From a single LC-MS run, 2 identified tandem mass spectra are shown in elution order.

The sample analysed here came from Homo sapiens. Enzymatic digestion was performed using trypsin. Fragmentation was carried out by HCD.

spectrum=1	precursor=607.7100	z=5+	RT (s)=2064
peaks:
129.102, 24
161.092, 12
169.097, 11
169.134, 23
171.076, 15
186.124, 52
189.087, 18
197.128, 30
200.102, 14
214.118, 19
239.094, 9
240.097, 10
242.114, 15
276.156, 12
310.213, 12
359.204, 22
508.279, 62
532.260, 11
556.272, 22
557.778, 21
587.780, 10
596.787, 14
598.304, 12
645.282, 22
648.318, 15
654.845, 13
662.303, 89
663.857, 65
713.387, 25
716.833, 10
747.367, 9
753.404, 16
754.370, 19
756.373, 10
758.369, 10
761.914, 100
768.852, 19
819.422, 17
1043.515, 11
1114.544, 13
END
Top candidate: STAQQELDGKPASPTPVIVASHTANKEEK with an M+1 precursor, 85%; else another sequence or form, 15%
Theoretical neutral mass: 3032.5415 Da
Bond coverage: 10 of 28
From protein: Coatomer subunit beta' (COPB2, P35606)
Species: Homo sapiens
Peak labels: y1-18 = 129.102, a2 = 161.092, int PA = 169.097, int PV-28 = 169.134, b2-18 = 171.076, int GK = 186.124, b2 = 189.087, int PV = 197.128, int AQ = 200.102, b3-18 = 242.114, y2 = 276.156, int PVI = 310.213, y14^3 = 508.279, y10^2 = 557.778, y11-18^2 = 598.304, b6 = 645.282, b13-18^2 = 648.318, y12-18^2 = 654.845, y12^2 = 663.857, y13^2 = 713.387, b15-18^2 = 747.367, y14-17^2 = 753.404, b15^2 = 756.373, b7 = 758.369, y14^2 = 761.914, y7 = 819.422, y9 = 1043.515, y10 = 1114.544

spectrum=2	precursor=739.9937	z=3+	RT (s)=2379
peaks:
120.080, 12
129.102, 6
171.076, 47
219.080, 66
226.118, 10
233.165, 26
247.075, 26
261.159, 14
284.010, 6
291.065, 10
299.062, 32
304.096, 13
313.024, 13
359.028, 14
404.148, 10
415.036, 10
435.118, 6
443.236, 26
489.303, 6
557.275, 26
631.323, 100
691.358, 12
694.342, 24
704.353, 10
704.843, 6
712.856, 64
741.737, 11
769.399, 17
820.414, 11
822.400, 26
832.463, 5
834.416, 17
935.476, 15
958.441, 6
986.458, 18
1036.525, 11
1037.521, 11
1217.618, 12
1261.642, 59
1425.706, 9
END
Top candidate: DMGSC[Carbamidomethyl]EIYPQTIQHNPNGR with an M+1 precursor, 90%
Theoretical neutral mass: 2215.9739 Da
Bond coverage: 11 of 18
From protein: Coatomer subunit beta' (COPB2, P35606)
Species: Homo sapiens
Peak labels: a2 = 219.080, int PQ = 226.118, b2 = 247.075, b3 = 304.096, y4 = 443.236, y5 = 557.275, y11^2 = 631.323, y6 = 694.342, y12^2 = 712.856, y13^2 = 769.399, y7 = 822.400, y8 = 935.476, y9 = 1036.525, y9+i = 1037.521, y11 = 1261.642